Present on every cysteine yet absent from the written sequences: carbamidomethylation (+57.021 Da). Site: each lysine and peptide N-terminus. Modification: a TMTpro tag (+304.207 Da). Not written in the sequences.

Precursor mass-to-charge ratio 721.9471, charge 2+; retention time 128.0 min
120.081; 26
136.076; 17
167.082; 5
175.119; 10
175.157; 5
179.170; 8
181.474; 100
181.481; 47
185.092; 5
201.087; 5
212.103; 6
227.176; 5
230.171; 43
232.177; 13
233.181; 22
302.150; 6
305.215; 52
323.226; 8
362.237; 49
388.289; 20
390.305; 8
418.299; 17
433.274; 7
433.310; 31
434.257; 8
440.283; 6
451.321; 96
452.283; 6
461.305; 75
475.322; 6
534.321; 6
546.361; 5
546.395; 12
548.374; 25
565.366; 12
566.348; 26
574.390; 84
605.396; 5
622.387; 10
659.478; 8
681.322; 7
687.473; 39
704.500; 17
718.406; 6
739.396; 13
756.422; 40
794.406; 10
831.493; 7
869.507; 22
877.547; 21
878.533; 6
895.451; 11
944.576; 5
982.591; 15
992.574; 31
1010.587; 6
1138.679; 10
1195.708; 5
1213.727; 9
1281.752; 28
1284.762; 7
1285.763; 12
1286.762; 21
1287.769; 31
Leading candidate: GVLLW(kyn)DK
Match probability: 90%
Modifications: oxidation to kynurenine on W5
Calculated mass: 1441.8790 Da
Precursor error: +0.5 ppm
Share of listed intensity explained: 48%
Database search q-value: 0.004
Observed mass: 1441.880 Da
Explained peaks: 451.321 = y1+, 574.390 = b3+, 461.305 = b2+, 305.215 = tag ion, 362.237 = b1+, 756.422 = y3+, 687.473 = b4+, 992.574 = b6+, 433.310 = a2+, 566.348 = y2+, 869.507 = y4+, 877.547 = b5+, 982.591 = y5+, 739.396 = y3-NH3+, 546.395 = a3+, 659.478 = a4+, 227.176 = internal LL

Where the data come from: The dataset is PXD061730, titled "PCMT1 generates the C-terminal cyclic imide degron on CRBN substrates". The study covers Homo sapiens and Mus musculus. The sample: run type: fraction series; material: hippocampus; tmt channels: wild type and Crbn knockout mice (4 each); fraction: 4. The protease used was trypsin. Measured on Orbitrap Eclipse (HCD).